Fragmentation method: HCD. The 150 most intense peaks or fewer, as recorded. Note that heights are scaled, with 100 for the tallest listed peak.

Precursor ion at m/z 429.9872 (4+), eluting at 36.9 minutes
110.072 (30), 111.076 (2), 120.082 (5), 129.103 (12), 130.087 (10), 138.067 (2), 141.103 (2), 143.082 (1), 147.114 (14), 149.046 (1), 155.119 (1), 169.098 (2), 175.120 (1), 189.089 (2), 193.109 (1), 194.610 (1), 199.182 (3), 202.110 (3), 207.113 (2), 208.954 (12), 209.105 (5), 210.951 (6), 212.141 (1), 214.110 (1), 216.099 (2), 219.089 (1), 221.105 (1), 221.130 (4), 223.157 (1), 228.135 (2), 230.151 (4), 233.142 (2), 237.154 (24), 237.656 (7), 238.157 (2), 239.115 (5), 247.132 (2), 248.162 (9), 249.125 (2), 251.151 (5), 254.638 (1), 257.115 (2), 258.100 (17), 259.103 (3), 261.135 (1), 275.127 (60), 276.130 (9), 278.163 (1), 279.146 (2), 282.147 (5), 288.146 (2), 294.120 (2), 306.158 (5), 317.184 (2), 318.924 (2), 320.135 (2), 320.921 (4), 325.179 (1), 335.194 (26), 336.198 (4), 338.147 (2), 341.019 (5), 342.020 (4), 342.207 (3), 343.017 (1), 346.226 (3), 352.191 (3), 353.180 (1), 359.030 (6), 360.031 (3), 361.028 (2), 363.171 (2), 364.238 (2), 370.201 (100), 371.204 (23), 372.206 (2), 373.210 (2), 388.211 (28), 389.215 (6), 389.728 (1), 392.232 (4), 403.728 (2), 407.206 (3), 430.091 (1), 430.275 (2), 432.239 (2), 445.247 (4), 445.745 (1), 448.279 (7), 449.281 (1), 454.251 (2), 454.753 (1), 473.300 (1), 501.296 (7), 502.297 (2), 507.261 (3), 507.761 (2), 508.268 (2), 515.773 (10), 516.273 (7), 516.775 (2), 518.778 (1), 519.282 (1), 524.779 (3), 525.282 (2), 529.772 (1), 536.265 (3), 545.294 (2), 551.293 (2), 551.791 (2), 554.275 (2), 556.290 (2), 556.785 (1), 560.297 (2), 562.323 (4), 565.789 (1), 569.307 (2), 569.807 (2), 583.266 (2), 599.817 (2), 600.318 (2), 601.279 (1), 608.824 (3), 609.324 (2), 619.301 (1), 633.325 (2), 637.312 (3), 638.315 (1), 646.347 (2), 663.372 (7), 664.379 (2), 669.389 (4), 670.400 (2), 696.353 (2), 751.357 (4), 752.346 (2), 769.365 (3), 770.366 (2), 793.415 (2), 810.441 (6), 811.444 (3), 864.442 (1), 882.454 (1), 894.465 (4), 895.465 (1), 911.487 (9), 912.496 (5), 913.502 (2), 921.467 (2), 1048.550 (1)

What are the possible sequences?
HHLIPAHTFTNISTK (prob. 0.99)

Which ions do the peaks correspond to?
  147.114 y1
  248.162 y2
  335.194 y3
  448.279 y4
  562.323 y5
  663.372 y6
  810.441 y7
  911.487 y8
  1048.550 y9
  524.779 y9++
  560.297 y10++
  608.824 y11++
  275.127 b2
  138.067 b2++
  388.211 b3
  194.610 b3++
  501.296 b4
  251.151 b4++
  669.389 b6
  403.728 b7++
  454.251 b8++
  352.191 b9+++
  129.103 y1-H2O
  130.087 y1-NH3
  230.151 y2-H2O
  317.184 y3-H2O
  545.294 y5-NH3
  646.347 y6-NH3
  793.415 y7-NH3
  894.465 y8-NH3
  515.773 y9-H2O++
  551.293 y10-H2O++
  599.817 y11-H2O++
  257.115 b2-H2O
  370.201 b3-H2O
  445.247 b8-H2O++
  518.778 b9-H2O++
  569.307 b10-H2O++
  247.132 a2
  473.300 a4
  141.103 PA-CO internal
  169.098 PA internal
  189.089 ST internal
  209.105 AH internal
  216.099 TN internal
  221.105 HT-H2O internal
  221.130 TF-CO internal
  228.135 NI internal
  239.115 HT internal
  249.125 TF internal
  306.158 PAH internal
  363.171 FTN internal
  364.238 HLI internal
  407.206 PAHT internal
  554.275 PAHTF internal
  110.072 immonium H
  120.082 immonium F
  111.076 immonium H isotope
  276.130 b2 isotope
  336.198 y3 isotope
  371.204 b3-H2O isotope
  372.206 b3-H2O 2nd isotope
  389.215 b3 isotope
  445.745 b8-H2O++ isotope
  449.281 y4 isotope
  454.753 b8++ isotope
  502.297 b4 isotope
  516.273 y9-H2O++ isotope
  516.775 y9-H2O++ 2nd isotope
  519.282 b9-H2O++ isotope
  525.282 y9++ isotope
  551.791 y10-H2O++ isotope
  569.807 b10-H2O++ isotope
  600.318 y11-H2O++ isotope
  609.324 y11++ isotope
  664.379 y6 isotope
  811.444 y7 isotope
  895.465 y8-NH3 isotope
  912.496 y8 isotope
  913.502 y8 2nd isotope

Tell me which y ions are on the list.
y1, y2, y3, y4, y5, y6, y7, y8, y9, y10 and y11.

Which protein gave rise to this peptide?
Endonuclease/exonuclease/phosphatase family domain-containing protein 1 (EEPD1, Q7L9B9), residues 467 to 481.

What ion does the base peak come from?
The ion at m/z 370.201 is b3-H2O, corresponding to the first 3 residues (HHL), charge 1+ after loss of water.

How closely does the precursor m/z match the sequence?
A theoretical m/z of 429.9850 puts the error at +5.2 ppm.